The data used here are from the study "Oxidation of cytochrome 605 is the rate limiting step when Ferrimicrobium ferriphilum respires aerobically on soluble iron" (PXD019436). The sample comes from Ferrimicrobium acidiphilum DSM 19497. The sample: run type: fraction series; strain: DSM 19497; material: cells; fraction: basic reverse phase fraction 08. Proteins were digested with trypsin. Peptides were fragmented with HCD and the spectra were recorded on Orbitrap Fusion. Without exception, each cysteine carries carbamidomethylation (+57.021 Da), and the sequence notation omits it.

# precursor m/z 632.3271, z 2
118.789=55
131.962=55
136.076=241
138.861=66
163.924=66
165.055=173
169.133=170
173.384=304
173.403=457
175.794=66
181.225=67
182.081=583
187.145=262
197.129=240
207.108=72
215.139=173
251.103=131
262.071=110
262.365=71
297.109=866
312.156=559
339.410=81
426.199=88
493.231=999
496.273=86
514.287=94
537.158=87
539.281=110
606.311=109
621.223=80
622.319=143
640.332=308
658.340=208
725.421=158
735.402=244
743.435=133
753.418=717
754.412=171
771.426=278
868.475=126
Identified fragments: immonium Y at 136.076 | y1 at 182.081 | a2 at 187.145 | b2-H2O at 197.129 | b2 at 215.139 | y2 at 297.109 | internal-PVD at 312.156 | y4 at 493.231 | b5-H2O at 496.273 | b5 at 514.287 | y5 at 606.311 | b7-H2O at 640.332 | b7 at 658.340 | b8-H2O at 753.418 | b8 at 771.426 | b9 at 868.475
Peptide: TILGEGSLPVDY - very high, 99%
Calculated monoisotopic mass: 1262.6394 Da; Precursor mass error: +0.2 ppm; Share of listed intensity explained: 65%; Cleavages seen: 7 of 11; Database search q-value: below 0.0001; Protein: Dihydrolipoyl dehydrogenase (lpdG, A0A0D8FY79); Position in protein: 328-339; Precursor neutral mass: 1262.640 Da; Stretches of unproven order: T1-I2, L3-E5, G6-S7